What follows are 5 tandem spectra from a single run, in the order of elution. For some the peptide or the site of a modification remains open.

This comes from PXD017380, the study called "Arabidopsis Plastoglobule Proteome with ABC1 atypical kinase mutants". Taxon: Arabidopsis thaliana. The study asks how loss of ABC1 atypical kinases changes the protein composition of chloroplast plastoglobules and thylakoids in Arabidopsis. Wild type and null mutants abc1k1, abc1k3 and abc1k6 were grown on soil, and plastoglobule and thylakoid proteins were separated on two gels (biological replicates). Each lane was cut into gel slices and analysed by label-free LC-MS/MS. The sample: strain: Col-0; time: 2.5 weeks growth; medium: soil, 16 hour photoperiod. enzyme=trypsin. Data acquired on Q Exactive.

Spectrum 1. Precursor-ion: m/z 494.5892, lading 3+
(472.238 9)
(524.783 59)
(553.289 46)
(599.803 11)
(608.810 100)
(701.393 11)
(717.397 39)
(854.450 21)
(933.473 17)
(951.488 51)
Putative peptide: TFQGPPH(ox)GIQVER (doubtful)
Fragment annotation:
m/z 608.810: y11-NH3++
m/z 524.783: y9++
m/z 951.488: y8+
m/z 553.289: y10++
m/z 854.450: y7+
m/z 933.473: b9-H2O+
m/z 701.393: y6+

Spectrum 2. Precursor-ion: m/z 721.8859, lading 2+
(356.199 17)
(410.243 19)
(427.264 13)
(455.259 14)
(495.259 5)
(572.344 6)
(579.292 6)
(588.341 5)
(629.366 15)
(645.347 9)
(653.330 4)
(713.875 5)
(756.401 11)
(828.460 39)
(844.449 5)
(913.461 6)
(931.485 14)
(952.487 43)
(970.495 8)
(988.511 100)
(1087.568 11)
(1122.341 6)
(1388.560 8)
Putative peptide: LGANVGSAQGP(ox)TGLGK (doubtful)
Fragment annotation:
m/z 988.511: y11+
m/z 356.199: b4+
m/z 455.259: b5+
m/z 931.485: y10+
m/z 427.264: a5+
m/z 1087.568: y12+
m/z 756.401: y8-NH3+
m/z 645.347: y7+
m/z 970.495: y11-H2O+
m/z 913.461: y10-H2O+
m/z 495.259: b6-NH3+
m/z 588.341: y6+
m/z 844.449: y9+
m/z 653.330: b8-NH3+

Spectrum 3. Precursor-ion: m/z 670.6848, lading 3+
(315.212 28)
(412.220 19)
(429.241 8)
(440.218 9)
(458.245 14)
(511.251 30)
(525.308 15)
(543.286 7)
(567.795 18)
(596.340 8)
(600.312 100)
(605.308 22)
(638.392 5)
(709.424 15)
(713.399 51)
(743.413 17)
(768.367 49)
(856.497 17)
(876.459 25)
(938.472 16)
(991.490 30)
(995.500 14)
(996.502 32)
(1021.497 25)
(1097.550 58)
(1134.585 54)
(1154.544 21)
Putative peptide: IPEK(cam)LAFYDYIGNNPAK (tentative); alternatively (cam)-IPEKLAFYDYIGNNPAK (doubtful); alternatively IPE(cam)KLAFYDYIGNNPAK (doubtful)
Fragment annotation (best match):
m/z 600.312: y6+
m/z 1134.585: b9+
m/z 713.399: y7+
m/z 991.490: y9+
m/z 876.459: y8+
m/z 1154.544: y10+
m/z 412.220: y4-NH3+
m/z 567.795: b9++
m/z 856.497: b7+
m/z 743.413: internal PEK(cam)LAF
m/z 525.308: b4+
m/z 709.424: b6+
m/z 596.340: internal PEK(cam)LA
m/z 429.241: y4+
m/z 543.286: y5+
m/z 638.392: b5+

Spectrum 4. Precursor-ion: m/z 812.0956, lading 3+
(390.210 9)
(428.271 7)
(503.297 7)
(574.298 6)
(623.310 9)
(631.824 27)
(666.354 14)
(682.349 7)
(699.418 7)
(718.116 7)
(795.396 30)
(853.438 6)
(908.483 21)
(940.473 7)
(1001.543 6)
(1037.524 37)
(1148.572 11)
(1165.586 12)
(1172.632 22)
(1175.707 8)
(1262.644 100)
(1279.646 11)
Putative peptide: LSQVKPPSSFTPQEIEYLTNR (fairly confident)
Calculated monoisotopic mass: 2433.2540 Da
Residues whose order the peaks leave open: L1-F10, T19-R21
Fragment annotation:
m/z 1262.644: y10+
m/z 1037.524: y8+
m/z 795.396: y6+
m/z 631.824: y10++
m/z 1172.632: b11+
m/z 908.483: y7+
m/z 666.354: y5+
m/z 1165.586: y9+
m/z 1148.572: y9-NH3+
m/z 623.310: y10-NH3++
m/z 390.210: y3+
m/z 682.349: y11++
m/z 503.297: y4+
m/z 574.298: y9-H2O++

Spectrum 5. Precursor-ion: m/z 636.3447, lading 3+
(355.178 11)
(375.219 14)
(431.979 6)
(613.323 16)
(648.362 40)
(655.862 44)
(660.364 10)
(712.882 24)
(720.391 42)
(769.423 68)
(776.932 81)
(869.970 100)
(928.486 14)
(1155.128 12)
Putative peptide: APWLEP(ox)LRGPNGLDLSR (doubtful)
Fragment annotation:
m/z 869.970: y15++
m/z 776.932: y14++
m/z 655.862: y12++
m/z 720.391: y13++
m/z 928.486: y9+
m/z 355.178: b3+
m/z 660.364: y6+